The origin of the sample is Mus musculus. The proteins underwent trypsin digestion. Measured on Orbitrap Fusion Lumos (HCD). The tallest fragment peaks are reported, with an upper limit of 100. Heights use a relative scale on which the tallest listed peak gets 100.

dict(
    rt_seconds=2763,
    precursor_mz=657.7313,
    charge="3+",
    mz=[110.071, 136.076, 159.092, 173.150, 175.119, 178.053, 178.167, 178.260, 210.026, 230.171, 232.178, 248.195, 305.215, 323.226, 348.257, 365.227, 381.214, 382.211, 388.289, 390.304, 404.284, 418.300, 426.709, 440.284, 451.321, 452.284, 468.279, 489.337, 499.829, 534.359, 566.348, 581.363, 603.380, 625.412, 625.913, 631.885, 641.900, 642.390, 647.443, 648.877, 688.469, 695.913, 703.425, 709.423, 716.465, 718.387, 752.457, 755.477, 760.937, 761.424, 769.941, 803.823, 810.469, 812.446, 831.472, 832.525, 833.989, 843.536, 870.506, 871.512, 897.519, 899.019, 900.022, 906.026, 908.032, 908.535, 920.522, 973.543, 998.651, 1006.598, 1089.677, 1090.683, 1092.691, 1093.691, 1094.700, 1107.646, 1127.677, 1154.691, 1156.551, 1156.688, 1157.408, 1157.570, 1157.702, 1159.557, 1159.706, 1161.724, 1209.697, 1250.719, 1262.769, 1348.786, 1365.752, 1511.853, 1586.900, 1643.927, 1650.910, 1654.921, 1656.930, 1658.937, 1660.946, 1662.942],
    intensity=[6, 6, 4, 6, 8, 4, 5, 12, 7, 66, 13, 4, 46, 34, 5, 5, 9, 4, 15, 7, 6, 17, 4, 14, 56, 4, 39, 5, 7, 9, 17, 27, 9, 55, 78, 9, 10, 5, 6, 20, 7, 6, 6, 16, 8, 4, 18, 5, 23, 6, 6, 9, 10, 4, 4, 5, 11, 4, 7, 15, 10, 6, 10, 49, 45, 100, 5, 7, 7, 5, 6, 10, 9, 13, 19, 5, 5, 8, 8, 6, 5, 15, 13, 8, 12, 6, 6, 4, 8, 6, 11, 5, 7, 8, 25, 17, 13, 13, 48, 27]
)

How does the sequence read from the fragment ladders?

Precursor m/z = 657.7313, charge = 3+, neutral mass = 1970.172 Da.

The y ions, taken from the C-terminus, build up from water plus a proton (19.018):
y1 451.321: +432.303 = K(+304.21)
y2 566.348: +115.027 = D
y3 998.651: +432.303 = K(+304.21)
y4 1161.724: +163.073 = Y
y5 1262.769: +101.045 = T
MH+ exceeds the last y ion by 708.41, corresponding to residues not identified by this step

b series read N-terminus first; origin at a proton (1.007):
b1 468.279: +467.272 = Y with the terminal +304.21
b2 581.363: +113.084 = L/I
b3 709.423: +128.060 = Q
b4 810.469: +101.046 = T
b5 973.543: +163.074 = Y
How far from the last b ion to MH+ minus water? 979.63 = residues not identified by this step

Answer: the peptide is [TMTpro]-YLQTYK[TMTpro]DK[TMTpro], with calculated mass 1970.166 Da. Caveat: nothing in these steps tells L from I.

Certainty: firm
Peak labels:
| m/z | ion |
|---|---|
| 451.321 | y_1+ |
| 566.348 | y_2+ |
| 998.651 | y_3+ |
| 499.829 | y_3++ |
| 1161.724 | y_4+ |
| 1262.769 | y_5+ |
| 631.885 | y_5++ |
| 695.913 | y_6++ |
| 752.457 | y_7++ |
| 468.279 | b_1+ |
| 581.363 | b_2+ |
| 709.423 | b_3+ |
| 810.469 | b_4+ |
| 973.543 | b_5+ |
| 703.425 | b_6++ |
| 760.937 | b_7++ |
| 440.284 | a_1+ |
| 136.076 | imm. Y |
| 305.215 | whole tag |